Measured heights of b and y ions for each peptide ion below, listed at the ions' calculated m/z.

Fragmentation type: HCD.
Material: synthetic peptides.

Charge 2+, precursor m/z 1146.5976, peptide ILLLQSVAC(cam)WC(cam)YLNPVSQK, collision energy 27
147.113	3	y1
227.175	32	b2
275.171	3	y2
340.259	45	b3
362.203	35	y3
453.344	9	b4
558.325	77	y5
581.402	13	b5
668.434	9	b6
672.367	48	y6
767.503	9	b7
785.452	14	y7
920.429	9	y15^2
948.515	19	y8
976.971	4	y16^2
1108.546	38	y9
1184.650	4	b10
1294.625	38	y10
1454.656	51	y11
1525.693	100	y12
1624.761	25	y13
1711.793	33	y14
1734.871	4	b14
1839.852	17	y15

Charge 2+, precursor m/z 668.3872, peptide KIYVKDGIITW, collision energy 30
205.097	42	y1
242.186	15	b2
306.145	100	y2
405.250	7	b3
419.229	4	y3
459.276	4	b8^2
504.318	16	b4
515.818	4	b9^2
566.342	11	b10^2
632.413	6	b5
747.440	4	b6
804.461	4	b7
832.456	17	y7
917.545	27	b8
931.525	12	y8
1030.630	44	b9
1094.588	37	y9
1131.677	13	b10
1207.672	13	y10

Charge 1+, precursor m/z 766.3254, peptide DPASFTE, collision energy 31
213.087	53	b2
249.108	47	y2
284.124	100	b3
371.156	76	b4
518.225	21	b5
619.272	21	b6

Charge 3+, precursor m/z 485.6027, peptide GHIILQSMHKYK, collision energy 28
147.113	10	y1
195.088	100	b2
267.674	1	b5^2
288.169	7	y4^2
308.172	37	b3
310.176	11	y2
331.703	4	b6^2
353.689	3	y5^2
375.219	2	b7^2
397.205	6	y6^2
421.256	18	b4
438.271	9	y3
461.234	7	y7^2
509.269	5	b9^2
517.776	27	y8^2
534.340	17	b5
573.316	7	b10^2
574.318	50	y9^2
575.330	25	y4
630.860	83	y10^2
654.848	6	b11^2
662.398	5	b6
706.370	8	y5
749.430	7	b7
793.403	23	y6
921.461	10	y7
1017.530	1	b9
1034.545	13	y8

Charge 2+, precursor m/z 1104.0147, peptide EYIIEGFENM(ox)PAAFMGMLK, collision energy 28
147.113	5	y1
260.197	12	y2
293.113	60	b2
391.237	3	y3
406.197	65	b3
448.259	32	y4
519.281	10	b4
579.299	22	y5
648.324	11	b5
705.345	3	b6
726.368	29	y6
797.405	17	y7
852.414	4	b7
901.420	17	y16^2
957.962	4	y17^2
965.495	100	y9
981.456	10	b8
1112.530	18	y10
1226.573	26	y11
1242.535	11	b10
1355.616	30	y12
1502.684	6	y13
1559.705	39	y14
1688.748	12	y15

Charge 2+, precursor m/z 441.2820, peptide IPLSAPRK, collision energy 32
211.144	31	b2
336.214	6	y6^2
384.740	85	y7^2
400.267	8	y3
471.304	10	y4
558.336	100	y5
671.420	60	y6
768.473	31	y7

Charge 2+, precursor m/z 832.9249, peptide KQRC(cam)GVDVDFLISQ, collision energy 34
147.076	71	y1
234.108	87	y2
347.193	9	y3
422.708	21	b7^2
472.243	12	b8^2
529.756	90	b9^2
603.290	100	b10^2
659.832	80	b11^2
716.374	9	b12^2
729.382	12	b6
844.409	50	b7
943.478	12	b8
1058.505	55	b9
1205.573	23	b10
1318.657	23	b11
1431.741	6	b12

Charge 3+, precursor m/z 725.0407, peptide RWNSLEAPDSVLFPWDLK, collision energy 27
147.113	3	y1
260.197	7	y2
329.177	1	b5^2
329.682	7	y5^2
375.224	4	y3
393.698	5	b6^2
403.216	3	y6^2
429.217	3	b7^2
457.231	1	b3
477.743	1	b8^2
535.257	3	b9^2
544.263	4	b4
561.303	4	y4
578.773	19	b10^2
628.307	12	b11^2
657.347	9	b5
658.356	75	y5
658.848	30	y11^2
684.849	10	b12^2
694.366	7	y12^2
758.383	3	b13^2
758.888	1	y13^2
786.389	40	b6
805.424	79	y6
857.426	100	b7
918.508	71	y7
1017.577	6	y8
1069.506	8	b9
1104.609	7	y9
1156.538	15	b10
1219.636	6	y10
1255.607	18	b11
1316.688	10	y11
1368.691	5	b12
1515.759	1	b13

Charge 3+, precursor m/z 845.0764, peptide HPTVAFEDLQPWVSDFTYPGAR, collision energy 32
175.119	13	y1
235.119	34	b2
327.174	3	b6^2
400.230	53	y4
435.235	6	b4
449.209	6	b8^2
505.751	8	b9^2
506.272	19	b5
563.294	24	y5
653.341	21	b6
664.341	26	y6
698.338	18	y12^2
782.383	10	b7
811.410	47	y7
897.410	66	b8
926.437	23	y8
1010.494	21	b9
1013.469	100	y9
1014.479	59	y17^2
1112.537	52	y10
1138.553	65	b10
1298.616	15	y11
1395.669	67	y12

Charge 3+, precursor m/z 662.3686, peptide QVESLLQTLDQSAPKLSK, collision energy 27
147.113	36	y1
228.134	18	b2
234.145	9	y2
487.269	9	y9^2
543.811	9	y10^2
572.377	27	y5
594.335	36	y11^2
643.414	9	y6
658.364	64	y12^2
714.906	100	y13^2
730.446	18	y7
771.448	27	y14^2
814.965	36	y15^2
858.504	9	y8
879.486	73	y16^2
919.997	18	b17^2
973.531	36	y9
1187.663	9	y11

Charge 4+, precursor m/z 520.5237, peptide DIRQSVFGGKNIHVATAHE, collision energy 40
148.060	78	y1
229.118	10	b2
285.119	74	y2
300.659	12	b5^2
356.156	20	y3
382.688	5	y7^2
385.219	16	b3
411.883	4	y12^3
457.204	11	y4
460.905	7	y13^3
484.928	5	b13^3
496.251	6	y9^2
513.278	25	b4
528.241	40	y5
560.299	5	y10^2
588.810	7	y11^2
600.310	100	b5
601.817	11	b11^2
617.320	34	y12^2
627.310	26	y6
658.359	56	b12^2
690.855	14	y13^2
699.378	59	b6
726.889	8	b13^2
764.369	25	y7
877.453	10	y8
991.496	8	y9

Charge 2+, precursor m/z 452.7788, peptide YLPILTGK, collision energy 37
147.113	17	y1
204.134	52	y2
277.155	9	b2
305.182	100	y3
314.705	29	y6^2
418.266	97	y4
531.350	35	y5
628.403	70	y6
741.487	2	y7

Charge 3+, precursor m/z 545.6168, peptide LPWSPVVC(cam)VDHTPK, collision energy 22
211.144	16	b2
428.703	5	y7^2
478.237	5	y8^2
576.298	30	y10^2
597.299	5	y5
619.814	27	y11^2
680.377	8	b6
696.367	8	y6
712.853	100	y12^2
761.380	57	y13^2
779.445	5	b7
856.398	11	y7